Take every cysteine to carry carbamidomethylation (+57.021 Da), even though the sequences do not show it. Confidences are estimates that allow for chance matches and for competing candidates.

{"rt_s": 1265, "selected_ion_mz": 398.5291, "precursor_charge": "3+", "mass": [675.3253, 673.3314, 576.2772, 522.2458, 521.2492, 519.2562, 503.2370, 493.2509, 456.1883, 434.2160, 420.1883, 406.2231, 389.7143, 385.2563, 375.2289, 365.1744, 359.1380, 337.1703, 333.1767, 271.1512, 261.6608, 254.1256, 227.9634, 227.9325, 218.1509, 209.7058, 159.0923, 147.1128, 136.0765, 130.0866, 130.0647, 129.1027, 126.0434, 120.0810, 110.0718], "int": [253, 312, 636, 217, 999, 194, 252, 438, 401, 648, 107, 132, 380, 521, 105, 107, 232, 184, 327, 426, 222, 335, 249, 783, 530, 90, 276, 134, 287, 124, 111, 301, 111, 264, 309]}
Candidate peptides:
1) NRYSPGWDAK, probability 99%
Modified residues: none
Chemical formula: C53H76N16O16
Bond coverage: 8 of 9
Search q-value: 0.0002
Protein match: 11-cis retinol dehydrogenase (Rdh5, G5BBA6)
Peak labels: 129.1027 = y1-H2O; 130.0866 = y1-NH3; 136.0765 = immonium Y; 147.1128 = y1; 159.0923 = immonium W; 218.1509 = y2; 254.1256 = b2-NH3; 271.1512 = b2; 333.1767 = y3; 337.1703 = y6++; 359.1380 = GWD internal; 406.2231 = a3; 434.2160 = b3; 456.1883 = PGWD internal; 493.2509 = a4; 503.2370 = b4-H2O; 519.2562 = y4; 521.2492 = b4; 576.2772 = y5; 673.3314 = y6; 675.3253 = b6

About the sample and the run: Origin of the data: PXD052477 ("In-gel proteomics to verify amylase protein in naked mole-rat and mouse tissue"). The study covers Mus musculus and Heterocephalus glaber. The sample: extract: in-gel tryptic digest. Protein digestion was performed with trypsin. MS2 spectra: HCD, acquired on Orbitrap Exploris 480.